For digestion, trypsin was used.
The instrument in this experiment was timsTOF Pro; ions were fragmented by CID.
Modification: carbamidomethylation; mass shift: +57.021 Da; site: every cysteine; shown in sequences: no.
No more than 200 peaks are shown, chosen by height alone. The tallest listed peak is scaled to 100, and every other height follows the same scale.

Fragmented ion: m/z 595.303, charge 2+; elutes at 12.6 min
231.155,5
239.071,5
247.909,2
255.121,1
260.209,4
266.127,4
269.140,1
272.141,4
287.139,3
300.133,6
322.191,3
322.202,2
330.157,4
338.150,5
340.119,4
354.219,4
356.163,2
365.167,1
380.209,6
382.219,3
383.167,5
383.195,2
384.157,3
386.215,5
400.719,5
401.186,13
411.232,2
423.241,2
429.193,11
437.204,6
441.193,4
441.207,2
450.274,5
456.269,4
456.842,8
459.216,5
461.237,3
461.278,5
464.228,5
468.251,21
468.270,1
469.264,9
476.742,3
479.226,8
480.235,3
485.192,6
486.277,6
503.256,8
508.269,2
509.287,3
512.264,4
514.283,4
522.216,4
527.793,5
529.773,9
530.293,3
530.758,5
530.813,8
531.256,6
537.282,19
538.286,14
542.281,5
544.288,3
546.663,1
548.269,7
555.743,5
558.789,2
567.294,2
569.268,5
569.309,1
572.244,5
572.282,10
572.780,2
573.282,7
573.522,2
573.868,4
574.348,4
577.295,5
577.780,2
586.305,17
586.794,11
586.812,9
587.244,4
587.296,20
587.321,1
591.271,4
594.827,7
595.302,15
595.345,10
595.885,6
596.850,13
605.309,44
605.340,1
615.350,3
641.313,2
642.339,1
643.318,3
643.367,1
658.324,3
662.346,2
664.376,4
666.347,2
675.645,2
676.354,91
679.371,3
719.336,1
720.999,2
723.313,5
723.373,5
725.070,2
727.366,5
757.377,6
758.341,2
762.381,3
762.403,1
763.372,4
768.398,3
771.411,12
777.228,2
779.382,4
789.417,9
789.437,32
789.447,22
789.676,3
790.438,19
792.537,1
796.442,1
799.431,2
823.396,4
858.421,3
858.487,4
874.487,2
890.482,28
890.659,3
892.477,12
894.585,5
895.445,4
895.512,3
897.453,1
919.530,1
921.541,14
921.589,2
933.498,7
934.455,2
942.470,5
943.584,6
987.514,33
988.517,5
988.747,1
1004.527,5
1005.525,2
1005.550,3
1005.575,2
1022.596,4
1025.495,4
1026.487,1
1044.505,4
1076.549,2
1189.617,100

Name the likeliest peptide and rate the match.
GGANTIAHGYTK, 99%

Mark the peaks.
internal AHG 266.127 | internal ANT 287.139 | b4 300.133 | internal IAH 322.191 | b5-H2O 383.167 | b5-NH3 384.157 | y7-H2O(2+) 386.215 | b5 401.186 | y3 411.232 | internal TIAH 423.241 | internal AHGY 429.193 | y4 468.251 | y10-NH3(2+) 529.773 | b7-H2O 567.294 | precursor-H2O(2+) 586.305 | precursor-NH3(2+) 586.794 | precursor-H2O(2+) isotope 586.812 | y5-H2O 587.296 | y5 605.309 | y6 676.354 | b9 779.382 | y7 789.437 | y7 isotope 790.438 | y8 890.482 | y9 1004.527 | y9 isotope 1005.525 | b11-H2O 1025.495

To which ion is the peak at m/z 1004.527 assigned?
It is y9 at m/z 1004.527: the last 9 residues (NTIAHGYTK), charge 1+.

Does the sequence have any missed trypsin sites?
No missed cleavages.

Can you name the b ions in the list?
b4, b5 and b9.